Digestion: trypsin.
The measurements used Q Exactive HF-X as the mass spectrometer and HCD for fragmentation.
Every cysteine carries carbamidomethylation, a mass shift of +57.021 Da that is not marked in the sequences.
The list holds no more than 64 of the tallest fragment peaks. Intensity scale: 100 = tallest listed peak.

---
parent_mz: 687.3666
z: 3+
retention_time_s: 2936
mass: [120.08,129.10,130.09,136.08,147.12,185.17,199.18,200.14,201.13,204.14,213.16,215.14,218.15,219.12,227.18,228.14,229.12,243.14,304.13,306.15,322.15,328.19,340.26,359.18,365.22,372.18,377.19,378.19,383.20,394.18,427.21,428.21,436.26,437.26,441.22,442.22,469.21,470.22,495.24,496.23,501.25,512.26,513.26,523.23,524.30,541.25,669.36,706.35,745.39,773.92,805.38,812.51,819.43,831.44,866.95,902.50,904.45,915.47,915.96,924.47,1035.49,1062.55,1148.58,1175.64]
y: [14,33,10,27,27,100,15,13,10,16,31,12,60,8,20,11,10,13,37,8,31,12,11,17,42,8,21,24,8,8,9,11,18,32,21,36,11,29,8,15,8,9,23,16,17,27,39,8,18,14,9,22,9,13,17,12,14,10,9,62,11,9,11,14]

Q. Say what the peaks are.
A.
  147.12 y1 +K
  204.14 y2 +G
  706.35 y7
  819.43 y8 +L
  1062.55 y10 +DK
  1175.64 y11 +I
  773.92 y15++
  831.44 y16++ +D
  866.95 y17++ +A
  924.47 y18++ +D
  213.16 b2 +VI
  328.19 b3 +D
  129.10 y1-H2O
  130.09 y1-NH3
  915.47 y18-H2O++
  915.96 y18-NH3++
  669.36 b13-NH3++
  185.17 a2

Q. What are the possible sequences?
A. {"VIDADGNTVIDKLTSNAEGK": 0.99}
Probable co-eluting peptide: ILLMVQAGDATDK (2+), giving b2 227.18, b3 340.26, y8 805.38, y9 904.45, y10 1035.49, y11 1148.58